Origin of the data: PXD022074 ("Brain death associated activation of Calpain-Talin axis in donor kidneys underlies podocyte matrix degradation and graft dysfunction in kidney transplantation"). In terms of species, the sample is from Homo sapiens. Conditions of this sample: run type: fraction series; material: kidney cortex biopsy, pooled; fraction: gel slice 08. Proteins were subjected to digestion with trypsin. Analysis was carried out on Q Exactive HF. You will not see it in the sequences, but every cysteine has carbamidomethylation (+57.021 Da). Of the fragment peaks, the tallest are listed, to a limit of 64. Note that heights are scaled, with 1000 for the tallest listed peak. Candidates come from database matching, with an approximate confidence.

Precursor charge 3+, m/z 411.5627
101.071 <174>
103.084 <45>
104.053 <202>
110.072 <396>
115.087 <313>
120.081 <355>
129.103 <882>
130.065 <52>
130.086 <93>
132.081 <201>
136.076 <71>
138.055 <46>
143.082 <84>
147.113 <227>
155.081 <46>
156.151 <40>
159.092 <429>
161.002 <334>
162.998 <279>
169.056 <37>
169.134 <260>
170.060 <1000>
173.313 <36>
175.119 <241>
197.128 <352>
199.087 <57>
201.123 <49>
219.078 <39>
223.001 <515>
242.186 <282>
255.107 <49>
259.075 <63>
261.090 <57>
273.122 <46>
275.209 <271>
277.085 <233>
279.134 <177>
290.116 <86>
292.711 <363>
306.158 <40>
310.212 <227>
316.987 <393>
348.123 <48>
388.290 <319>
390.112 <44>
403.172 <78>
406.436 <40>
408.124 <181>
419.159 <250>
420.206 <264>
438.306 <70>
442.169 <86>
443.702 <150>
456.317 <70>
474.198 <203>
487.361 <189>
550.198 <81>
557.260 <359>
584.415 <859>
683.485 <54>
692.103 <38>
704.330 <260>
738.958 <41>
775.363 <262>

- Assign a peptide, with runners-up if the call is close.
  AAM[+15.9949]EMVPVLKK, good

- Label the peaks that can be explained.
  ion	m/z
y1	147.113
y2	275.209
y3	388.290
y4	487.361
y5	584.415
y5++	292.711
y6	683.485
b2	143.082
b3	290.116
b4	419.159
b5	550.198
y1-H2O	129.103
y1-NH3	130.086
a2	115.087
int PVL	310.212
int AM[+15.9949]E	348.123
int M[+15.9949]EM	408.124
int PVLK	438.306
imm. M	104.053

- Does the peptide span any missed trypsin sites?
  1, located after K10.